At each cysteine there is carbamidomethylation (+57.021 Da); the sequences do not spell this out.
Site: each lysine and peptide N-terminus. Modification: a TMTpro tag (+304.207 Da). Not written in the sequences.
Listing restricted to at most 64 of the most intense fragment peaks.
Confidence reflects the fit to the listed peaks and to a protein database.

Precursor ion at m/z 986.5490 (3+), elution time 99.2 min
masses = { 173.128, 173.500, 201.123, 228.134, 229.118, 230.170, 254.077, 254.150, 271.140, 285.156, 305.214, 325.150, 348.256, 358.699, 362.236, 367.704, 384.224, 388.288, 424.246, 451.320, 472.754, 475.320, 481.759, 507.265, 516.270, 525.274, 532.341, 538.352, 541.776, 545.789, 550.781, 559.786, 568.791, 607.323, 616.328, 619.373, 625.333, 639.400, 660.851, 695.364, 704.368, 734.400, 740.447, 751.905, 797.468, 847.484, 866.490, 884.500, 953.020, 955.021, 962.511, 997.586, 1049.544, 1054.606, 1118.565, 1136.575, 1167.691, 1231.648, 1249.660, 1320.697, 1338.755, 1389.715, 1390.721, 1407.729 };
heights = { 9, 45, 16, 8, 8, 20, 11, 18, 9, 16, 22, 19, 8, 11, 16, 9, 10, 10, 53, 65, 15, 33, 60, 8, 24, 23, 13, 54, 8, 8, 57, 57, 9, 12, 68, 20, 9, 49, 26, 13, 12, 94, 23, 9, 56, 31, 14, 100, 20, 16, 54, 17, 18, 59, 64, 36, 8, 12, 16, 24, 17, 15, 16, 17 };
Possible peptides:
1) GLGSDLDSSLASLVGNLGISGTTSK (99%)
PTMs: only the fixed ones
Calculated monoisotopic mass: 2956.6214 Da
Bond coverage: 22 of 24
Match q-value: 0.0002
Neutral mass: 2956.625 Da
Order taken from the database: L13-V14, G15-N16
Ion assignments: 173.128 is internal SL-CO | 201.123 is internal SL | 228.134 is internal NL | 229.118 is internal DL | 271.140 is internal VGN | 285.156 is internal GNL | 305.214 is whole tag | 362.236 is b1 | 384.224 is internal LVGN | 451.320 is y1 | 475.320 is b2 | 532.341 is b3 | 538.352 is y2 | 619.373 is b4 | 639.400 is y3 | 734.400 is b5 | 740.447 is y4 | 797.468 is y5 | 847.484 is b6 | 866.490 is y6-H2O | 884.500 is y6 | 962.511 is b7 | 997.586 is y7 | 1049.544 is b8 | 1054.606 is y8 | 1118.565 is b9-H2O | 1136.575 is b9 | 1167.691 is y9 | 1231.648 is b10-H2O | 1249.660 is b10 | 1320.697 is b11 | 1338.755 is y11 | 1389.715 is b12-H2O | 1390.721 is b12-H2O isotope | 1407.729 is b12

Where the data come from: Taxon: Rattus norvegicus. Experimental condition: material: whole brain. Enzyme: trypsin. Data were collected with HCD fragmentation on Orbitrap Fusion.